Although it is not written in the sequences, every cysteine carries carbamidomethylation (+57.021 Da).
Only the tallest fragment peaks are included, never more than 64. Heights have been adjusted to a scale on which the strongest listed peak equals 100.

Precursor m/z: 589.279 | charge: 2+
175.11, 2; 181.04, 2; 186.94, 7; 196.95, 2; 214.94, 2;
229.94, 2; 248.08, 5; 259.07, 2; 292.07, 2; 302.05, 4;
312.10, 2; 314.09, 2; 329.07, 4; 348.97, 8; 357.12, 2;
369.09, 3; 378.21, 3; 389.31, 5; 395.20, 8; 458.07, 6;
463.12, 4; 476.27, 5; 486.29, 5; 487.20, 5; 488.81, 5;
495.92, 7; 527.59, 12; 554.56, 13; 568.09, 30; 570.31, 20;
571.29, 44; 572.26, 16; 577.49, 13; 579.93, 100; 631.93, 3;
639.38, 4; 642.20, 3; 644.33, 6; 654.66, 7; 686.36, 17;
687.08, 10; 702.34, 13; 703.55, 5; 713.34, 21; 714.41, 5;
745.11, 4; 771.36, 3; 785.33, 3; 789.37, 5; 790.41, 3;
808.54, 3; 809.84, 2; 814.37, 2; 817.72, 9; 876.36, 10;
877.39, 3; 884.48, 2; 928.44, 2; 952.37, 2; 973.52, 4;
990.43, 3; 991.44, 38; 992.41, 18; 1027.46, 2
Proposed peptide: SVDSSGETTYK(+4.03) (99%)
Modifications: a SILAC label on K11 | Formula: C48H72[2H]4N12O22 | Theoretical neutral mass: 1176.5448 Da | From protein: Phosphatidylinositol 4-phosphate 5-kinase type-1 alpha (PIP5K1A, Q99755) | Precursor neutral mass: 1176.543 Da
Ion assignments: 579.93 (parent-H2O²⁺); 991.44 (y9); 992.41 (y9 iso1); 702.34 (y6); 876.36 (y8); 395.20 (y7²⁺); 186.94 (b2); 644.33 (b7-H2O); 458.07 (b5-H2O); 789.37 (y7); 476.27 (b5); 389.31 (b4); 973.52 (y9-H2O); 302.05 (b3); 877.39 (y8 iso1); 771.36 (y7-H2O); 790.41 (y7 iso1); 314.09 (y2); 1027.46 (b10)

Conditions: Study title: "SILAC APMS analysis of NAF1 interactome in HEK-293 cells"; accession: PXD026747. Taxon: Homo sapiens. The sample: strain: Flp-In T-REx 293; material: cells; time: 3 h induction. Protease: trypsin. The spectra were recorded on LTQ Orbitrap Elite. Fragment m/z values are accurate only to about 0.5.